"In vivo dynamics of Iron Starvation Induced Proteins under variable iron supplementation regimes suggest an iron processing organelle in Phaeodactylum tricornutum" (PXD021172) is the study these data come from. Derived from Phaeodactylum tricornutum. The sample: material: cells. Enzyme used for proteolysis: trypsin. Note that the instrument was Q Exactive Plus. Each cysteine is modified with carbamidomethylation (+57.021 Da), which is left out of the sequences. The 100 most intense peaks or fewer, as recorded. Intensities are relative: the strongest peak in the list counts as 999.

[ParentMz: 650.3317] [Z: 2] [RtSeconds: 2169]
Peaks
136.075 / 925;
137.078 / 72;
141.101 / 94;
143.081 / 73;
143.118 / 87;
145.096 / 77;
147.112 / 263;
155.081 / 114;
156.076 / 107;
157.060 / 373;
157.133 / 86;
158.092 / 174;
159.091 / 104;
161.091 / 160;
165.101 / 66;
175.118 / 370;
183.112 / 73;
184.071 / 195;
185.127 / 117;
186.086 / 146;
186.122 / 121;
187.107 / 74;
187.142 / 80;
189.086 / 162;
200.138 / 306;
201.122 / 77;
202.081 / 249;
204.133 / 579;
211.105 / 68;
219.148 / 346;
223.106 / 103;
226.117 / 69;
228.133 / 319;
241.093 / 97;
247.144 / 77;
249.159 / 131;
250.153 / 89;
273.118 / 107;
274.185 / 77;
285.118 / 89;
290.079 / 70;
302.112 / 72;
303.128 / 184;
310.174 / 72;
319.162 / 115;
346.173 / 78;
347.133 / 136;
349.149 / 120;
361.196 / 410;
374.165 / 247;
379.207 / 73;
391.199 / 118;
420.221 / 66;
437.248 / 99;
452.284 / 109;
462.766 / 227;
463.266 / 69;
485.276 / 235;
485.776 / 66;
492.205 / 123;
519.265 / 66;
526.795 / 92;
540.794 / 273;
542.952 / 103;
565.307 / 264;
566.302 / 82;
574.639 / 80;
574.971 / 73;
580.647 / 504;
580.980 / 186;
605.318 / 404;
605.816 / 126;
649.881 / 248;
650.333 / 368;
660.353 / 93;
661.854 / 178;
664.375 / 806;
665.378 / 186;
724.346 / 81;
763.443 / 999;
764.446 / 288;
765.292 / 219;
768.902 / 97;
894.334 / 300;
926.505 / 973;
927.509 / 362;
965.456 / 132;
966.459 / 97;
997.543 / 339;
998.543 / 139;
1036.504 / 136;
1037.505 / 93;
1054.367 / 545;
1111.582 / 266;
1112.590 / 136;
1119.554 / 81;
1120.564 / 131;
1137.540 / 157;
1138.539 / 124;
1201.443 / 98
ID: TSNAYVVQYVR - 90%
Elemental formula: C58H90N16O18
Monoisotopic mass: 1298.6619 Da
Error: -10.0 ppm
Bonds covered: 9 of 10
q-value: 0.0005
Residues the ladder does not order: T1-S2
Peak labels: imm. Y (136.075); imm. Y M+1 (137.078); y1-NH3 (158.092); a2 (161.091); y1 (175.118); b2 (189.086); int SNA (273.118); y2 (274.185); b3-H2O (285.118); b3 (303.128); a4 (346.173); int NAY (349.149); b4 (374.165); y3-NH3 (420.221); y3 (437.248); y4 (565.307); precursor 2+ (650.333); y5 (664.375); y5 M+1 (665.378); y6 (763.443); y6 M+1 (764.446); y7 (926.505); y7 M+1 (927.509); y8 (997.543); y8 M+1 (998.543); y9 (1111.582); y9 M+1 (1112.590)